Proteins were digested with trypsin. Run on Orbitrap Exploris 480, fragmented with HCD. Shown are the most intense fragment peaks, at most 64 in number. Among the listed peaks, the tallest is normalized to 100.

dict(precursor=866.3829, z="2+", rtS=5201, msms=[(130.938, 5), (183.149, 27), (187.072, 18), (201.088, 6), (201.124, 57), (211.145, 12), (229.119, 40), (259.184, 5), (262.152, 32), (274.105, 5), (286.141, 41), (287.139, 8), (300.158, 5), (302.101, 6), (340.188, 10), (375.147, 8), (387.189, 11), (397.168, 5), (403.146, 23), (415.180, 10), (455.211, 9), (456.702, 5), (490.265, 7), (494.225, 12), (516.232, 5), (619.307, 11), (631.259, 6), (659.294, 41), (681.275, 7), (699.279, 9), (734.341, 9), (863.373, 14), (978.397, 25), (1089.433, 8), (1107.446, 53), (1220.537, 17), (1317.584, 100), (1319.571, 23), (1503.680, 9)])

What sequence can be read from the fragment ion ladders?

The precursor at m/z 866.3829 with charge 2+ has a neutral mass of 1730.751 Da.

The y ions, taken from the C-terminus, build up from water plus a proton (19.018):
y2 262.152: +243.134 = a gap (could be D + K, or R + S, in either order)
y4 490.265: +228.113 = a gap (could be D + L/I, or E + V, or M + P, in either order)
y5 619.307: +129.042 = E
y6 734.341: +115.034 = D
y7 863.373: +129.032 = E
y8 978.397: +115.024 = D
y9 1107.446: +129.049 = E
y10 1220.537: +113.091 = L/I
y11 1317.584: +97.047 = P
Subtract the last y ion from the whole peptide (MH+): 414.17 = a gap that this step does not resolve

Series: b; read from: N-terminus; start: a proton (1.007):
b2 229.119: +228.112 = a gap (could be D + L/I, or E + V, or M + P, in either order)
b3 286.141: +57.022 = G
b4 415.180: +129.039 = E

Sequence with mass gaps: {228.112}GEPLEDEDE{228.113}{243.134}. Each L may be isoleucine.

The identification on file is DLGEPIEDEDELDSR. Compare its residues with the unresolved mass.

228.112: DL, 228.111 by calculation
228.113: LD, 228.111 by calculation
243.134: SR, 243.133 by calculation
The peptide's calculated mass is 1730.748 Da.

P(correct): 99%
Explained peaks: 183.149 is internal PI-CO, 187.072 is internal GE, 201.124 is a2, 211.145 is internal PI, 229.119 is b2, 262.152 is y2, 286.141 is b3, 300.158 is internal LGE, 340.188 is internal EPI, 387.189 is a4, 397.168 is b4-H2O, 415.180 is b4, 455.211 is internal PIED, 490.265 is y4, 494.225 is b5-H2O, 619.307 is y5, 659.294 is y11^2+, 734.341 is y6, 863.373 is y7, 978.397 is y8, 1089.433 is y9-H2O, 1107.446 is y9, 1220.537 is y10, 1317.584 is y11